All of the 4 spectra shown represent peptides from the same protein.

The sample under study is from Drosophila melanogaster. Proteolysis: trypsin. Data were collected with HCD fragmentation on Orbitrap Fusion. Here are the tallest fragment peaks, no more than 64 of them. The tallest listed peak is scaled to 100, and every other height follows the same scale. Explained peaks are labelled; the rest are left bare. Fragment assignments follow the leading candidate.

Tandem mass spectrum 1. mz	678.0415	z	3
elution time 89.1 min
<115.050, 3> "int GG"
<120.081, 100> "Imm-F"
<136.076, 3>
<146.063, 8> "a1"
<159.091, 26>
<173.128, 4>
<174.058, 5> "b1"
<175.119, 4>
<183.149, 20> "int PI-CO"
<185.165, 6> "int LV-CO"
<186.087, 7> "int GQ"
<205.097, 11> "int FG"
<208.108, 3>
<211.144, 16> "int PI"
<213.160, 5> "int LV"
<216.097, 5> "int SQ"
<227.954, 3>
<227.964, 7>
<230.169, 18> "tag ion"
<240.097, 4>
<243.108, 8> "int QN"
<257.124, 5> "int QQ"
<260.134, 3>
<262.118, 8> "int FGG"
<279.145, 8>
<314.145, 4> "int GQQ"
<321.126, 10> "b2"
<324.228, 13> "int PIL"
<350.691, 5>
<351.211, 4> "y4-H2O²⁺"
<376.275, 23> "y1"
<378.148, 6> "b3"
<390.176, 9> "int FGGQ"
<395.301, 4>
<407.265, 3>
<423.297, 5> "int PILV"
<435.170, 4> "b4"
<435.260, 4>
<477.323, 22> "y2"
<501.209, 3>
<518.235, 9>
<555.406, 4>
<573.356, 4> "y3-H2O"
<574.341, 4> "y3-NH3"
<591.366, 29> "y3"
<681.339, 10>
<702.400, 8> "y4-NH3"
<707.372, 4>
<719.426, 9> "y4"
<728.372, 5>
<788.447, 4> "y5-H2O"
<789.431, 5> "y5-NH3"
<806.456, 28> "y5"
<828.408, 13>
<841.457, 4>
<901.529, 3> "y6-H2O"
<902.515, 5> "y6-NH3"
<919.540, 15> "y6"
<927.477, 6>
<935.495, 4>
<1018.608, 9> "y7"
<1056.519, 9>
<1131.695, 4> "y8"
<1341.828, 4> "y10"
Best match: [Acetyl]-MFGGQQPILVLSQNTK[TMT6plex]
Assignment confidence: 0.99
Next best: none

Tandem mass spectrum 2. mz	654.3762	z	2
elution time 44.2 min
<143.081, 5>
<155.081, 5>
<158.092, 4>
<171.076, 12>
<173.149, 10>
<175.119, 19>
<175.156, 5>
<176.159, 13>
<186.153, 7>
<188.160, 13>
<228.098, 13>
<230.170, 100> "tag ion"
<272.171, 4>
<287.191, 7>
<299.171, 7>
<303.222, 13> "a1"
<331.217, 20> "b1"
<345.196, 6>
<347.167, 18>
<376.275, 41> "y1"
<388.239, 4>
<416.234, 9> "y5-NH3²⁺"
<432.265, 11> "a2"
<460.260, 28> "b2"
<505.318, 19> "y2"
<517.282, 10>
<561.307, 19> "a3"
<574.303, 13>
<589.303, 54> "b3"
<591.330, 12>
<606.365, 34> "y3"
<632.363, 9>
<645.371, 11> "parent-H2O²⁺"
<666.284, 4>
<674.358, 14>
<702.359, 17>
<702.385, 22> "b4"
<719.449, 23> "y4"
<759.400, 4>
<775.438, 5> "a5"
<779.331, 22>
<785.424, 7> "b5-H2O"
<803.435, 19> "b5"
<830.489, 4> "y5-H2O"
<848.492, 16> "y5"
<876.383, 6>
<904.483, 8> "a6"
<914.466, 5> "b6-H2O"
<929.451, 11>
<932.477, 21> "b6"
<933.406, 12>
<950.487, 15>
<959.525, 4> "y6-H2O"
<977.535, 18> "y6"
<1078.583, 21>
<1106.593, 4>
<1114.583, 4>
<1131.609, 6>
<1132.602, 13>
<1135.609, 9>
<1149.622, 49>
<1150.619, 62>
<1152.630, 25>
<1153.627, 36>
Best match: [TMT6plex]-TEELTEK[TMT6plex]
Assignment confidence: 0.99
Next best: none

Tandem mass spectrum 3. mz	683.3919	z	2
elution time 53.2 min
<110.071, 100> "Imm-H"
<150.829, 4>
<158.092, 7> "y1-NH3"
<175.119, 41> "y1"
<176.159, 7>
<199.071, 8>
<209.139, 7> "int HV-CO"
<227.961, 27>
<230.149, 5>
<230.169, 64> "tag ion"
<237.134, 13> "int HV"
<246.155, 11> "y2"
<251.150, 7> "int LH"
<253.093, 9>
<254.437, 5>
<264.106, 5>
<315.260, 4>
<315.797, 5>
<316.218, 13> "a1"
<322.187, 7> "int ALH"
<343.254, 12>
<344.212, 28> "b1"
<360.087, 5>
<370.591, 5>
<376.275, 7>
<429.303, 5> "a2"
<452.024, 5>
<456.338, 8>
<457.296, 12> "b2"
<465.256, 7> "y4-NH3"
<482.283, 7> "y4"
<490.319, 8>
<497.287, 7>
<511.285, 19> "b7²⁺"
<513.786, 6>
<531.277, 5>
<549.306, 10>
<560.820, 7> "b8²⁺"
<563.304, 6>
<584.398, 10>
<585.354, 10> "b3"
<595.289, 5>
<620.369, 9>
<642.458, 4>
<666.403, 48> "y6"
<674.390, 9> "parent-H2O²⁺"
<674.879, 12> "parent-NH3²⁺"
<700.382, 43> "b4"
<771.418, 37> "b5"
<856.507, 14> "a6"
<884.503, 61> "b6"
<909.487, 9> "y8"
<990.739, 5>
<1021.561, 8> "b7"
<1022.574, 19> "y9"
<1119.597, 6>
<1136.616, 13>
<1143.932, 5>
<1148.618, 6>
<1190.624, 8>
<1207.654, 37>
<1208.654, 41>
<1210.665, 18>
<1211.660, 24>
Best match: [TMT6plex]-NLQDALHVAR
Assignment confidence: 0.99
Next best: none

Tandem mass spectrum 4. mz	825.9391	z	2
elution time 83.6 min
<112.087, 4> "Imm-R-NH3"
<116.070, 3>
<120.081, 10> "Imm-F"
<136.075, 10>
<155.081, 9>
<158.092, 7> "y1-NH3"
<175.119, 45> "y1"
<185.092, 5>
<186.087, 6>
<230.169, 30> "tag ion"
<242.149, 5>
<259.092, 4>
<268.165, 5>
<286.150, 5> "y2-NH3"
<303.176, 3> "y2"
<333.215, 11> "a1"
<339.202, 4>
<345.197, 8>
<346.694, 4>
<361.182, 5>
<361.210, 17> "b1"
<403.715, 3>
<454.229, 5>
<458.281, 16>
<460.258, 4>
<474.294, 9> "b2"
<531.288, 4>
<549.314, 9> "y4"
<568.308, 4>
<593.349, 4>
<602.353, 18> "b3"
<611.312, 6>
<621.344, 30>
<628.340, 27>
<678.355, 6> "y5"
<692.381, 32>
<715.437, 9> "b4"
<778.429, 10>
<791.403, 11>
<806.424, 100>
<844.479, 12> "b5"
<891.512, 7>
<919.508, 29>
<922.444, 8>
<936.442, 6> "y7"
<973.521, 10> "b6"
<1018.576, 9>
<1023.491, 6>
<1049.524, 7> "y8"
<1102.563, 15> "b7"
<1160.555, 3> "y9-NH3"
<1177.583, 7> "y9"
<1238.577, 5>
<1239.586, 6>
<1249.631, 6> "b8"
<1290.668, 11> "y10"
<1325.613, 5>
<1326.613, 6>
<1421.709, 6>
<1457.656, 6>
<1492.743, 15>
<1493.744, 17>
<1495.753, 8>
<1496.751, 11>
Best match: [TMT6plex]-MLQIEEEFVQR
Assignment confidence: 0.99
Next best: none

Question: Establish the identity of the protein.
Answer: T-complex protein 1 subunit gamma (CCT3, P48605).

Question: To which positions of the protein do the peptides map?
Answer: MFGGQQPILVLSQNTK (1-16), MLQIEEEFVQR (269-279), TEELTEK (337-343), NLQDALHVAR (392-401).

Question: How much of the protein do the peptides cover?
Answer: They account for 44 of the protein's 544 residues (8%).